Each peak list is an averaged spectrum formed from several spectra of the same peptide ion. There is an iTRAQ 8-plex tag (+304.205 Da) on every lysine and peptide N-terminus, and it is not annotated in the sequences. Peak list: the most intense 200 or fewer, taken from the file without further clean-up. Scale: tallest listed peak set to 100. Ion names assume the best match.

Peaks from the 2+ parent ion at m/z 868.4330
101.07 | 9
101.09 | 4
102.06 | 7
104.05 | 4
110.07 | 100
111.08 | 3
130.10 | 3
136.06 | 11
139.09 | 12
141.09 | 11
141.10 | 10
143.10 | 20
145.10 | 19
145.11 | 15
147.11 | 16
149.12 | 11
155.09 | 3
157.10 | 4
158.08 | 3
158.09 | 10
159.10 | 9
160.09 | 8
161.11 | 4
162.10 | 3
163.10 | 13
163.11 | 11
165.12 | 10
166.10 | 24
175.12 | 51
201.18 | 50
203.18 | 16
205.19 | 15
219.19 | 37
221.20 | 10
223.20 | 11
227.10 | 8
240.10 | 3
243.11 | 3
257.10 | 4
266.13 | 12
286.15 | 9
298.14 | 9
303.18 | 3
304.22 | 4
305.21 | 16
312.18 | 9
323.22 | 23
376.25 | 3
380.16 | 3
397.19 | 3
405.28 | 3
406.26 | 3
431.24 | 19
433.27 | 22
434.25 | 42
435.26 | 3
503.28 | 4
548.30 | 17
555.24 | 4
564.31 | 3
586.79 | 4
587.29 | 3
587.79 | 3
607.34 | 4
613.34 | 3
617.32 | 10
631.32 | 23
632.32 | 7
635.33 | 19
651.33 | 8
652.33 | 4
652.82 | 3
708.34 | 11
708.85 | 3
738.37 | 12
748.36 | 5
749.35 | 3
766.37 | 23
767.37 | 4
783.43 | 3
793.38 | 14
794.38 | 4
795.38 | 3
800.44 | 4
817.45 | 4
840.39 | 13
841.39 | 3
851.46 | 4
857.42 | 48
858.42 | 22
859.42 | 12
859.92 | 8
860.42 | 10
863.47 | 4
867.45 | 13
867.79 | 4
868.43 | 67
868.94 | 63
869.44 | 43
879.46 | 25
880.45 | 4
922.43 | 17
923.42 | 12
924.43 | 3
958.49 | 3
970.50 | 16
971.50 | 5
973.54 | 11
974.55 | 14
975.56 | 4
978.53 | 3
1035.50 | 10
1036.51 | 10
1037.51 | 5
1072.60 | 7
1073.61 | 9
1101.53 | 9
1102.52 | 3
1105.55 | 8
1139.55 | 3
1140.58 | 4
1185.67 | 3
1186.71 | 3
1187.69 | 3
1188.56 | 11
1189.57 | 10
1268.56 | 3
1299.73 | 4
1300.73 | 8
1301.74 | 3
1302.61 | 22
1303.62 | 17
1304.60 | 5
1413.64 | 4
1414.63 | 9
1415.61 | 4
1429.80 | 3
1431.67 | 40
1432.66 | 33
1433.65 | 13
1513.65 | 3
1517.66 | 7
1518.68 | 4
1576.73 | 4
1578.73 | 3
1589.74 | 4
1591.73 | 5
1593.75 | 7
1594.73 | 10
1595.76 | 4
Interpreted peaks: 101.07 immonium Q, 102.06 immonium E, 104.05 immonium M, 158.09 y1-NH3, 175.12 y1, 286.15 y2-NH3, 298.14 PEA internal, 303.18 y2, 305.21 tag ion, 406.26 a1, 431.24 y3, 434.25 b1, 435.26 b1 isotope, 548.30 b2, 555.24 PEAEQ internal, 607.34 a3, 617.32 b3-H2O, 631.32 y5, 632.32 y5 isotope, 635.33 b3, 738.37 a4, 748.36 b4-H2O, 749.35 b4-H2O isotope, 766.37 b4, 767.37 b4 isotope, 840.39 y7-NH3, 841.39 y7-NH3 isotope, 851.46 a5, 857.42 y7, 858.42 y7 isotope, 859.42 y7 2nd isotope, 860.42 y7 3rd isotope, 868.43 p 2+, 868.94 p 2+ isotope, 869.44 p 2+ 2nd isotope, 879.46 b5, 880.45 b5 isotope, 958.49 b6-H2O, 970.50 y8, 971.50 y8 isotope, 1101.53 y9, 1102.52 y9 isotope, 1105.55 b7, 1188.56 y10, 1189.57 y10 isotope, 1302.61 y11, 1303.62 y11 isotope, 1304.60 y11 2nd isotope
ID: ENSMLPEAEQQR
Match confidence: almost certain, 99%
Next best: none found
Modified residues: only the fixed ones
Calculated mass: 1734.8514 Da
Matched intensity: 43%
Protein's organism: Escherichia coli
Residues whose order the peaks leave open: P6-E7, A8-E9

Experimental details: Taxonomy: Escherichia coli. MS/MS fragmentation: HCD.